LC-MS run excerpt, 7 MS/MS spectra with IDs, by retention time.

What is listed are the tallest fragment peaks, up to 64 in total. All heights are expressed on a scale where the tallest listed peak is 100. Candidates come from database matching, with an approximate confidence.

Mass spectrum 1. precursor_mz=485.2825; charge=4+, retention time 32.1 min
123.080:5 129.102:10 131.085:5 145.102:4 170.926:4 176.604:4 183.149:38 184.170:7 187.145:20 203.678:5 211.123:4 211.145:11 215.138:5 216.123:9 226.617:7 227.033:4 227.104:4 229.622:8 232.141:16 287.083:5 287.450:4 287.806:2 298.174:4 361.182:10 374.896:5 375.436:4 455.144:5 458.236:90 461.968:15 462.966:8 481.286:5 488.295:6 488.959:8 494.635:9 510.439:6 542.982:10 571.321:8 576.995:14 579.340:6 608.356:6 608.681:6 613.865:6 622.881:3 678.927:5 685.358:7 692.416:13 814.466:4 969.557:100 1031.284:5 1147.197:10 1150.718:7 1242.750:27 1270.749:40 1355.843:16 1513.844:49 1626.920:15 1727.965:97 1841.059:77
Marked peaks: 232.14 (y(2) +GR), 361.18 (y(3) +E), 458.24 (y(4) +P), 229.62 (y(4)^2), 571.32 (y(5) +I), 685.36 (y(6) +N), 1513.84 (y(13)), 1626.92 (y(14) +I), 542.98 (y(14)^3), 1727.97 (y(15) +T), 1841.06 (y(16) +L), 211.15 (b(2) +PL), 183.15 (a(2)), 969.56 (precursor^2), 187.15 (int. LT-CO), 215.14 (int. LT), 227.10 (int. PE)
Top hit: PLTITVRTKKDNIPEGR
Estimated confidence: high, 98%
Alternatives: none found
Mods: none | Calculated monoisotopic mass: 1937.1058 Da | Precursor error: -2.5 ppm | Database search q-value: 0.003

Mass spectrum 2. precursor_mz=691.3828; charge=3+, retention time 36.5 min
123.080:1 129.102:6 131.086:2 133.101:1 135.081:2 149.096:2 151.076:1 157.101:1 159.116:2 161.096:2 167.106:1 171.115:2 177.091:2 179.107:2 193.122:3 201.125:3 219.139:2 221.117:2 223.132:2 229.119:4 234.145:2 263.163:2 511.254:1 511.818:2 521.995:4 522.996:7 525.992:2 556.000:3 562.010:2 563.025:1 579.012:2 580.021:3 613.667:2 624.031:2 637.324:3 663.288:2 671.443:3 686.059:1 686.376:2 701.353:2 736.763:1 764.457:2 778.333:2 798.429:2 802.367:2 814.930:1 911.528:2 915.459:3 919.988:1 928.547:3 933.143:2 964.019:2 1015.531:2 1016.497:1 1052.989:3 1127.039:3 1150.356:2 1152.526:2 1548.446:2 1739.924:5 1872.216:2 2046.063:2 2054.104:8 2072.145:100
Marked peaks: 234.15 (y(2) +SK), 671.44 (y(6)), 928.55 (y(8) +EQ), 764.46 (y(14)^2), 624.03 (y(17)^3 +RAD), 802.37 (b(8)), 915.46 (b(9) +I), 1016.50 (b(10) +T), 637.32 (b(12)^2 +KE), 701.35 (b(13)^2 +Q), 1739.92 (b(16) +PLK), 129.10 (y(1)-H2O), 911.53 (y(8)-NH3)
Top hit: SDRADLSGITKEQPLKVSK
Estimated confidence: fairly high, 90%
Alternatives: none found
Mods: none | Calculated monoisotopic mass: 2071.1273 Da | Precursor error: -0.4 ppm | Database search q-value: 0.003

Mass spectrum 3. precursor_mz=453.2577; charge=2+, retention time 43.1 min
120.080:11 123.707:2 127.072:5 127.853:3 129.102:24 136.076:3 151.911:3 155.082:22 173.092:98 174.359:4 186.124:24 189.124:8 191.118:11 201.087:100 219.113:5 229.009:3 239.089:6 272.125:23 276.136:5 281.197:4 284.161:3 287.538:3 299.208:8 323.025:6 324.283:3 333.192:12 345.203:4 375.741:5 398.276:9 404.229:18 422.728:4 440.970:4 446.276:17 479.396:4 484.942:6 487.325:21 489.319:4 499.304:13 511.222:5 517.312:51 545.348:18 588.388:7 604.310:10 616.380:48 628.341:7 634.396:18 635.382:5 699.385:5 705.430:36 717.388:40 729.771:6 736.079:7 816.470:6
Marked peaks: 189.12 (y(2) +VA), 487.33 (y(5) +GKI), 634.40 (y(6) +F), 705.43 (y(7) +A), 201.09 (b(2) +AE), 272.13 (b(3) +A), 604.31 (b(6) +FGK), 717.39 (b(7) +I), 816.47 (b(8) +V), 699.39 (b(7)-H2O), 173.09 (a(2)), 186.12 (int. GK), 191.12 (int. AF-CO), 219.11 (int. AF), 276.14 (int. AFG), 299.21 (int. GKI), 333.19 (int. FGK), 398.28 (int. GKIV), 404.23 (int. AFGK), 446.28 (int. FGKI), 120.08 (F immonium)
Top hit: AEAFGKIVA
Estimated confidence: high, 99%
Alternatives: none found
Mods: none | Calculated monoisotopic mass: 904.5018 Da | Precursor error: -1.1 ppm | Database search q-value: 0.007

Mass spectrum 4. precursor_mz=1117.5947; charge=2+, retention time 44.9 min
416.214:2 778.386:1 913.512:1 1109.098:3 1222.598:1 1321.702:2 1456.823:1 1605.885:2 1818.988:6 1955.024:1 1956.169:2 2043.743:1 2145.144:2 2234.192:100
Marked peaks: 416.21 (y(4)), 913.51 (y(9)), 1456.82 (y(14)), 778.39 (b(6)), 1321.70 (b(11)), 1605.89 (b(14) +GKV), 1818.99 (b(16) +VN), 2145.14 (b(19) +PTQ), 1109.10 (precursor-NH3^2), 2234.19 (precursor)
Top hit: YDRNTKSPLFVGKVVNPTQA
Estimated confidence: fairly high, 90%
Alternatives: none found
Mods: none | Calculated monoisotopic mass: 2233.1855 Da | Precursor error: -4.8 ppm | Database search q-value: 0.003

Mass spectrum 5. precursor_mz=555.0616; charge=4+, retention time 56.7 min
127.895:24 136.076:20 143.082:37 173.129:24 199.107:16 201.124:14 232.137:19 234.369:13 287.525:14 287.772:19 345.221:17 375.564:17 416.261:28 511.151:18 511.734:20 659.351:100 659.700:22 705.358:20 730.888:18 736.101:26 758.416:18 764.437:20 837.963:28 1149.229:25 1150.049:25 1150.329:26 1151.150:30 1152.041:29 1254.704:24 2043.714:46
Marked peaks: 232.14 (y(2) +GR), 345.22 (y(3) +L), 416.26 (y(4) +A), 659.35 (y(7) +GGE), 758.42 (y(8) +V), 764.44 (y(15)^2), 837.96 (y(16)^2 +F), 143.08 (b(2) +AA)
Top hit: AAVTSLFAKVKVDEVGGEALGR
Estimated confidence: fairly high, 90%
Alternatives: none found
Mods: none | Calculated monoisotopic mass: 2216.2165 Da | Precursor error: +0.4 ppm | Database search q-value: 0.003

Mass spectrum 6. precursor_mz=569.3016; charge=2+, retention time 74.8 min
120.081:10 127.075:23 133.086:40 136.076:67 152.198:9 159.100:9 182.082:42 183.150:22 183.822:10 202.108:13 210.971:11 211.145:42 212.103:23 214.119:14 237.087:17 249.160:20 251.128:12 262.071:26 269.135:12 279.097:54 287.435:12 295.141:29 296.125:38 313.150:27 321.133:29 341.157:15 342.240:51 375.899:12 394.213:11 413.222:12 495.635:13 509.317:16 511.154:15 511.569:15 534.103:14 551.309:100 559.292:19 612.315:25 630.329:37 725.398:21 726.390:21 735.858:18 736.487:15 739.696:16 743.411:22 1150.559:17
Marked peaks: 182.08 (y(1) +Y), 296.13 (y(2) +N), 726.39 (y(6)), 212.10 (b(2) +PN), 313.15 (b(3) +T), 559.29 (b(5) +VF), 630.33 (b(6) +A), 743.41 (b(7) +L), 279.10 (y(2)-NH3), 295.14 (b(3)-H2O), 394.21 (b(4)-H2O), 612.32 (b(6)-H2O), 725.40 (b(7)-H2O), 214.12 (int. VN), 120.08 (F immonium), 136.08 (Y immonium)
Top hit: PNTVFALVNY
Estimated confidence: high, 99%
Alternatives: none found
Mods: none | Calculated monoisotopic mass: 1136.5866 Da | Precursor error: +1.8 ppm | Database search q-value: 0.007

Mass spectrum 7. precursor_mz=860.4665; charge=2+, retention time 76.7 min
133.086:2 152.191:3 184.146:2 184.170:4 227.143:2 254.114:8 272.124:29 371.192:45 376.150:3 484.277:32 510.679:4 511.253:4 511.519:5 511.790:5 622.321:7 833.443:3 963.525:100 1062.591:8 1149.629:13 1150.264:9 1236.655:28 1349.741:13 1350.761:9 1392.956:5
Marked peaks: 963.53 (y(9)), 1062.59 (y(10) +V), 1149.63 (y(11) +S), 1236.66 (y(12) +S), 1349.74 (y(13) +L), 272.12 (b(3) +[Acetyl]-ASA), 371.19 (b(4) +V), 484.28 (b(5) +L), 254.11 (b(3)-H2O)
Top hit: [Acetyl]-ASAVLSSVPTTASRFAL
Estimated confidence: fairly high, 90%
Alternatives: none found
Mods: acetylation on the N-terminus | Calculated monoisotopic mass: 1718.9203 Da | Precursor error: -1.1 ppm | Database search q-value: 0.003

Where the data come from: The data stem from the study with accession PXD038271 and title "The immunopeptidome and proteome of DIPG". The analysed material came from Homo sapiens. Immunopeptidomics of patient-derived diffuse intrinsic pontine glioma (DIPG) cell lines to find HLA class I-presented peptide targets for immunotherapy. Four HLA-A*02:01-positive cell lines were lysed and HLA complexes captured sequentially, first with the anti-HLA-A2 antibody BB7.2, then with the pan class I antibody W6/32, giving one run per antibody per line. Peptides analyzed as is, no protease digest.